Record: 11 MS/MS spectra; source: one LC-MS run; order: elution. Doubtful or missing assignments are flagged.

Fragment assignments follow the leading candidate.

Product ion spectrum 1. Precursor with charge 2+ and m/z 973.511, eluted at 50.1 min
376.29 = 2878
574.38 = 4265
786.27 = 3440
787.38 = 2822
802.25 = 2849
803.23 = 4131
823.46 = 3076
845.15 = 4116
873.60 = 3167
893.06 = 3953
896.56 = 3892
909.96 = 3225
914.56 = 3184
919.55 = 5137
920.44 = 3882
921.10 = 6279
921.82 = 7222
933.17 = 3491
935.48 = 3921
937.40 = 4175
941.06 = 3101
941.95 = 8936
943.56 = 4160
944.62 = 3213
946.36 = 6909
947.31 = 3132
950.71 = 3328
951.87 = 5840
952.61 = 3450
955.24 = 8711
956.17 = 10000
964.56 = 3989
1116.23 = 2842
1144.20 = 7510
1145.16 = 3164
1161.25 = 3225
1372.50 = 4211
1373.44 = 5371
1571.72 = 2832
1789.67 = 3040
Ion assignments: none
Proposed peptides: none found

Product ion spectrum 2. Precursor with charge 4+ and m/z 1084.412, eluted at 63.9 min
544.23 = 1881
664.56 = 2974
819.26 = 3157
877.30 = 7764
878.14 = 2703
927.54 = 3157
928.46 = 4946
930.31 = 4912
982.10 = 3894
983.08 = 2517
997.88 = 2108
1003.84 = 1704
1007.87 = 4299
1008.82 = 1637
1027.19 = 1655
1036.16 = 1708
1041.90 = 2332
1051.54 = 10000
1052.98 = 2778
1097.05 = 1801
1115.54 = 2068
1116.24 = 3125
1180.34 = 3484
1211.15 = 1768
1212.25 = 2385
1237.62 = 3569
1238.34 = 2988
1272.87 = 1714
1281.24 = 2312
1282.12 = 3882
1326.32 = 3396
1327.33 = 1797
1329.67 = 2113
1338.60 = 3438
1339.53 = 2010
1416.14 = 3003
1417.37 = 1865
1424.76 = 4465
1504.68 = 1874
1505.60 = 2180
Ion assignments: b2 at 544.23, b4 at 819.26, y15^2 at 877.30, b5 at 982.10, b5 M+1 at 983.08, y17^2 at 1007.87, y9 at 1027.19, y27^3 at 1041.90, y18^2 at 1051.54, b15^2 at 1052.98, y19^2 at 1116.24, y20^2 at 1180.34, y31^3 at 1211.15, b7 at 1212.25, y21^2 at 1237.62, y22-NH3^2 or y22-H2O^2 at 1272.87, y22^2 at 1281.24, y23^2 at 1338.60, y25^2 at 1424.76, y26^2 at 1504.68
Proposed peptides:
#1 [TMT6plex]-WQC[Carbamidomethyl]DYDN[Deamidated]DC[Carbamidomethyl]GDNSDEESC[Carbamidomethyl]TPRPC[Carbamidomethyl]SESEFSC[Carbamidomethyl]ANGR (prob. 50%)
#2 [TMT6plex]-WQC[Carbamidomethyl]DYDNDC[Carbamidomethyl]GDNSDEESC[Carbamidomethyl]TPRPC[Carbamidomethyl]SESEFSC[Carbamidomethyl]ANGR picked at isotope +1 (prob. 30%)
#3 [TMT6plex]-WQC[Carbamidomethyl]DYDNDC[Carbamidomethyl]GDN[Deamidated]SDEESC[Carbamidomethyl]TPRPC[Carbamidomethyl]SESEFSC[Carbamidomethyl]ANGR (prob. 10%)

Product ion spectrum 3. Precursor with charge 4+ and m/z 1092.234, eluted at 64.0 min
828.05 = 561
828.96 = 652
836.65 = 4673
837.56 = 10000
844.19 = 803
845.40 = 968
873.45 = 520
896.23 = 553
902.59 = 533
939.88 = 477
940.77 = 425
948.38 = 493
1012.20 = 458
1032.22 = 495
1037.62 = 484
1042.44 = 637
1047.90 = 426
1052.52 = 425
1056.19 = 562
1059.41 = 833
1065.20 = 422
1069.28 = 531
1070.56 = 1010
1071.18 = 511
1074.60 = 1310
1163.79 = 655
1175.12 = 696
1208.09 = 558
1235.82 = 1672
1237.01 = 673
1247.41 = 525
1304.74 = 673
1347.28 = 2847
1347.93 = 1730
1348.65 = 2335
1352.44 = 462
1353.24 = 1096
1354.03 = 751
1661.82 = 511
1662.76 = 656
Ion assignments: y16^2 at 836.65, b7 at 844.19, b16^2 at 948.38, y22^2 at 1163.79, y24^2 at 1235.82, b24^2 at 1347.28, b14 at 1661.82, b14 M+1 at 1662.76
Proposed peptides:
#1 [TMT6plex]-GVGLAGC[Carbamidomethyl]PSAC[Carbamidomethyl]QC[Carbamidomethyl]NPHGSYGGTC[Carbamidomethyl]DPATGQC[Carbamidomethyl]SC[Carbamidomethyl]RPGVGGLR picked at isotope +1 (prob. 30%)

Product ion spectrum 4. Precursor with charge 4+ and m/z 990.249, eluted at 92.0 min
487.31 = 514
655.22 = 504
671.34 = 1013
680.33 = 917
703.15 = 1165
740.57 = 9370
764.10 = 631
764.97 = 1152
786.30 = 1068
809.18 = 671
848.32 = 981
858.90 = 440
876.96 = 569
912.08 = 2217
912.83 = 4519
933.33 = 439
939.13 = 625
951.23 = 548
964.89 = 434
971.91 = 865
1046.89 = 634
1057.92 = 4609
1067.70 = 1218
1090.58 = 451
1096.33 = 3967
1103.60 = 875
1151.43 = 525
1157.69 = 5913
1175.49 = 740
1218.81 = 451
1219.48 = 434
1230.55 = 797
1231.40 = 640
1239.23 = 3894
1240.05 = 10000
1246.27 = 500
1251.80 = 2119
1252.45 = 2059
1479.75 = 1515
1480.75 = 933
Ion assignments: y5 at 487.31, y7 at 671.34, b10^2 at 680.33, y13^2 at 740.57, y8 at 786.30, b14^2 or y15^2 at 848.32, b16^2 at 912.83, b19^2 at 1046.89, b28^3 at 1057.92, y20^2 at 1067.70, b29^3 at 1096.33, b31^3 at 1157.69, b22^2 at 1175.49, b9 at 1230.55, b9 M+1 at 1231.40, b23^2 at 1240.05, y13 at 1479.75, y13 M+1 at 1480.75
Proposed peptides:
#1 [TMT6plex]-DRAEEPMATEPAPAGAPGDLGSQPPAAK[TMT6plex]DPSPSVQG picked at isotope +1 (prob. 90%)
Order not fixed by the main ion series: D1-T9, P11-A16, P17-D19, L20-S22, P24-K28, P30-S31, P32-G36

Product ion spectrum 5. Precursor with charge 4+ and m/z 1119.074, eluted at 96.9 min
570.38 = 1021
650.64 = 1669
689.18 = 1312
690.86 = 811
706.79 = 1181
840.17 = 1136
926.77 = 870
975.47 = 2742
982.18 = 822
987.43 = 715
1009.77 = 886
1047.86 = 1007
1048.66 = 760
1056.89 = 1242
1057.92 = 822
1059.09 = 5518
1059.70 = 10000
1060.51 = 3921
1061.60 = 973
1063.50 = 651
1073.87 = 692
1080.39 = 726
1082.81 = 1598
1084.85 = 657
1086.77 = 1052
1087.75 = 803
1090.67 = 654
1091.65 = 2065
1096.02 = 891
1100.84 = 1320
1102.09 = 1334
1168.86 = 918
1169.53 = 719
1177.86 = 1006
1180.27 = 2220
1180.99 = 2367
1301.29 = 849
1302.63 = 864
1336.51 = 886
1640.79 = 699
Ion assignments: y3 at 570.38, b5 at 689.18, y15^2 at 975.47, b21^2 at 1056.89, y17^2 at 1059.70, y29^3 at 1073.87, b23^2 at 1177.86, y19^2 at 1180.99, y22^2 at 1302.63, b15 at 1640.79
Proposed peptides:
#1 [TMT6plex]-GEGESPPVNGTDEAAGATGDAIEPAPPSQGAEAK[TMT6plex]GEVPPK[TMT6plex] picked at isotope +1 (prob. 90%)
Order not fixed by the main ion series: G1-S5, P6-T11, D12-A15, G16-T18, G19-A21, I22-E23, P24-A25, P26-V37, P38-K40

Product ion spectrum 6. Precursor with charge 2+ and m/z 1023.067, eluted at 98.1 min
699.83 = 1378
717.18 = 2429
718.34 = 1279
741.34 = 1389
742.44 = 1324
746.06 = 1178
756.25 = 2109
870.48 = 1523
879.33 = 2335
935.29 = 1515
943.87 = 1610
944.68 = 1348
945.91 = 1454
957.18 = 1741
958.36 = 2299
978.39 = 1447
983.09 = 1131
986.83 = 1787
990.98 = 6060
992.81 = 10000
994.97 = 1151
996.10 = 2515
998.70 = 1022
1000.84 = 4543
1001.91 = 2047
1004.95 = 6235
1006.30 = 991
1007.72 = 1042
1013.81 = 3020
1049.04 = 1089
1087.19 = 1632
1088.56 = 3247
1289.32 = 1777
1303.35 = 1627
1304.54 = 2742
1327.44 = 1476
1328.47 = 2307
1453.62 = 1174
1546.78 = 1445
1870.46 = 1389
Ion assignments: y6 at 717.18, y6 M+1 at 718.34, b4 at 741.34, b15^2 at 935.29, b6 at 957.18, y10 at 1087.19, y12 at 1303.35, b10 at 1327.44
Proposed peptides:
#1 [TMT6plex]-LRLESEGSPETLTNLR picked at isotope +1 (prob. 40%)
#2 [TMT6plex]-LRLESEGSPETLTN[Deamidated]LR (prob. 5%)
Deamidation and a 13C precursor both add about 1 Da.

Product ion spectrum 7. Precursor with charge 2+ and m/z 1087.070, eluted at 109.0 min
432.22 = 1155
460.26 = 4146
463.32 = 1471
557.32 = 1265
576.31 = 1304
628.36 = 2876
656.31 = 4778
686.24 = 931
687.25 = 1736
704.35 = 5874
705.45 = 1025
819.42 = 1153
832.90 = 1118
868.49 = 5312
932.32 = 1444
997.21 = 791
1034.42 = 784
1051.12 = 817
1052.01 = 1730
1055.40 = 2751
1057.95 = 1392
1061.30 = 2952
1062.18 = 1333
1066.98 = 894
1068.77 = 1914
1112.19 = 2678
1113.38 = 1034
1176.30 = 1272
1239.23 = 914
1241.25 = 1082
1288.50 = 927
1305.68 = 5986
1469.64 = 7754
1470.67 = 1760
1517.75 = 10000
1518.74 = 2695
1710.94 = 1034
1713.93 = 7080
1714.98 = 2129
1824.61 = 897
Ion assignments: a2 at 432.22, b2 at 460.26, y2 at 463.32, b3 at 557.32, y3 at 576.31, a4 at 628.36, b4 at 656.31, y4-NH3 at 687.25, y4 at 704.35, y4 M+1 at 705.45, y5 at 819.42, b6 at 868.49, y6 at 932.32, b7 at 997.21, y7 at 1061.30, y7 M+1 at 1062.18, y8 at 1176.30, y9-NH3 at 1288.50, y9 at 1305.68, b11 at 1469.64, b11 M+1 at 1470.67, y11 at 1517.75, y11 M+1 at 1518.74, b13 at 1710.94, y13 at 1713.93, y13 M+1 at 1714.98
Proposed peptides:
#1 [TMT6plex]-TEPVPDQ[Deamidated]DELDQLSK[TMT6plex] (prob. 99%)
Order not fixed by the main ion series: T1-E2, P5-D6, S14-K15

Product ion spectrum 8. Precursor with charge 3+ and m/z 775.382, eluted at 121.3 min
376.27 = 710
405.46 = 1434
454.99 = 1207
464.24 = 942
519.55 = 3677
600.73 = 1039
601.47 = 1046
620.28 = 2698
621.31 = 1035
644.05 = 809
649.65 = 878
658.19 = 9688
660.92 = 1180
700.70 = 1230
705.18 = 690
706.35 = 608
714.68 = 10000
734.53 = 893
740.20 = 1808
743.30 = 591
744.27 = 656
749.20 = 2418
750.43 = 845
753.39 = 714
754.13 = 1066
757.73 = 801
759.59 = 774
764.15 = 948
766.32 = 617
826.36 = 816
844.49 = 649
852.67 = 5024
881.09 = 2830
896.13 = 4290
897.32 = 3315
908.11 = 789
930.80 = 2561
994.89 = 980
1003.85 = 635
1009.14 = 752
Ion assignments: b5^2 at 405.46, b6^2 at 454.99, y3 at 464.24, b7^2 at 519.55, b8^2 at 600.73, y5 at 620.28, y5 M+1 at 621.31, y10^2 at 644.05, b9^2 at 658.19, b10^2 at 714.68, y6 at 749.20, y12^2 at 757.73, b12^2 at 852.67, b13^2 at 881.09, y7 at 896.13, b14^2 at 930.80, b15^2 at 994.89
Proposed peptides:
#1 [TMT6plex]-THNLNVEYNIFEGVEC[Carbamidomethyl]R picked at isotope +1 (prob. 65%)
#2 [TMT6plex]-THN[Deamidated]LNVEYNIFEGVEC[Carbamidomethyl]R (prob. 10%)
#3 [TMT6plex]-THNLNVEYN[Deamidated]IFEGVEC[Carbamidomethyl]R (prob. 10%)
#4 [TMT6plex]-THNLN[Deamidated]VEYNIFEGVEC[Carbamidomethyl]R (prob. 10%)

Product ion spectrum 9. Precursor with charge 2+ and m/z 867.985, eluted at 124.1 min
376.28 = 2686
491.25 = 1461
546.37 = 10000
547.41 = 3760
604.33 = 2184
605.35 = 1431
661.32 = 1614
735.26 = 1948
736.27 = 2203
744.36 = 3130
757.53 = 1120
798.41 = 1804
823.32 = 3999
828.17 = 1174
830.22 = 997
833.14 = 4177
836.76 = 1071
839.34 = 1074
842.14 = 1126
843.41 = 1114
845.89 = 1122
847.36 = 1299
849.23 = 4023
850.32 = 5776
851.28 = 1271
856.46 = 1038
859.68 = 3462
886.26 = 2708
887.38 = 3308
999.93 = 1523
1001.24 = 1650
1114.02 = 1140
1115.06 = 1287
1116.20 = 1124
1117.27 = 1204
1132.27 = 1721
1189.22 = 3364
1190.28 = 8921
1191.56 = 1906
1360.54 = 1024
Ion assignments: y1 at 376.28, b2 at 491.25, y3 at 546.37, y3 M+1 at 547.41, b3 at 604.33, y4 at 661.32, b4 at 735.26, b5 at 849.23, y6 at 886.26
Proposed peptides:
#1 [TMT6plex]-NFLMNPQN[Deamidated]GLK[TMT6plex] (prob. 98%)
Order not fixed by the main ion series: N1-F2, P6-Q7, G9-L10

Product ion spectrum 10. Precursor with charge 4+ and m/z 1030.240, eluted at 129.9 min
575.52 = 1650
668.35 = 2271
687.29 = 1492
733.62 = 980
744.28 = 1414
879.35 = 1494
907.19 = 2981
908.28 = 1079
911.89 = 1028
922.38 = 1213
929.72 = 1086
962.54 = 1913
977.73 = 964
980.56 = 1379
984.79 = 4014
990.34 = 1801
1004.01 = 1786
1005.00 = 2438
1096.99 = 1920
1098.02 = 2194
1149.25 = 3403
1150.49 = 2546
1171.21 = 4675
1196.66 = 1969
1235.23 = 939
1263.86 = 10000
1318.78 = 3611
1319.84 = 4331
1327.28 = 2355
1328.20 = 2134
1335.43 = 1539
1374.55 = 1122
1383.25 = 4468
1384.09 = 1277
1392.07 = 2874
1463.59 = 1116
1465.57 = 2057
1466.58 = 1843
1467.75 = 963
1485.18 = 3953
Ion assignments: b9^2 at 668.35, b4 at 687.29, b5 at 744.28, a6 or y19-H2O^3 at 879.35, b6 at 907.19, b6 M+1 at 908.28, y12^2 at 911.89, b14^2 at 962.54, y21^3 at 990.34, b8 at 1149.25, y16^2 at 1171.21, b25^3 at 1196.66, y17^2 at 1235.23, y18^2 at 1263.86, y19^2 at 1327.28, b9 at 1335.43, y20^2 at 1392.07, b10 at 1463.59, y11 at 1465.57, y11 M+1 at 1466.58, y21^2 at 1485.18
Proposed peptides:
#1 [TMT6plex]-NQSQGYNQWQQGQFWGQK[TMT6plex]PWSQHYHQGYY picked at isotope +1 (prob. 40%)
#2 [TMT6plex]-NQSQGYNQWQQGQFWGQ[Deamidated]K[TMT6plex]PWSQHYHQGYY (prob. 35%)
#3 [TMT6plex]-NQSQGYNQWQQGQFWGQK[TMT6plex]PWSQHYHQ[Deamidated]GYY (prob. 5%)
#4 [TMT6plex]-NQSQGYNQWQQGQFWGQK[TMT6plex]PWSQ[Deamidated]HYHQGYY (prob. 5%)

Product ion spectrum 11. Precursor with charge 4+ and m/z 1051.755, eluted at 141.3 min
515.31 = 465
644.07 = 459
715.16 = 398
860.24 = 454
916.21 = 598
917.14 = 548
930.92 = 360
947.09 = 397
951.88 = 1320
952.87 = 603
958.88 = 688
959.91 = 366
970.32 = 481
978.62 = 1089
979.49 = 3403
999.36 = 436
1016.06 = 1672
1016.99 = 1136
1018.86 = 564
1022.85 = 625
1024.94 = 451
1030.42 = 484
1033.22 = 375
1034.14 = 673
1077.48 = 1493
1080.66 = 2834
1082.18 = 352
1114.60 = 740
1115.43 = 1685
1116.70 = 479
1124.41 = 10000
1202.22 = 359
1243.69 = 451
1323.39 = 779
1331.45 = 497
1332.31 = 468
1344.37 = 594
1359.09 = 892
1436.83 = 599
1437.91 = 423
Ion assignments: y4 at 515.31, y17^2 at 930.92, b12^2 at 951.88, y18^2 at 979.49, b13^2 at 1016.06, b14^2 at 1080.66, b15^2 at 1124.41, y23^2 at 1243.69, b19^2 at 1323.39, b20^2 at 1359.09, b22^2 at 1436.83
Proposed peptides:
#1 [TMT6plex]-WEDTVEK[TMT6plex]DQELAQESPP[Oxidation]GMAGVEN[Deamidated]EDEAELNLR (prob. 70%)
#2 [TMT6plex]-WEDTVEK[TMT6plex]DQELAQESPPGM[Oxidation]AGVEN[Deamidated]EDEAELNLR (prob. 10%)
The peaks do not settle the modification site.

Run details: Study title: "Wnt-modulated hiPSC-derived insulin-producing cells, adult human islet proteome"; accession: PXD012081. The material is from Homo sapiens. Experimental condition: run type: fraction series; material: hiPSC-derived pancreatic endocrine cells and adult pancreatic islets (mixed in TMT pool); extract: basic pH reversed-phase peptide fraction. Peptides were produced with trypsin as the protease. Instrument used: Orbitrap Fusion. Fragmentation used: CID. Low-resolution MS/MS; allow 0.5 m/z on fragment masses.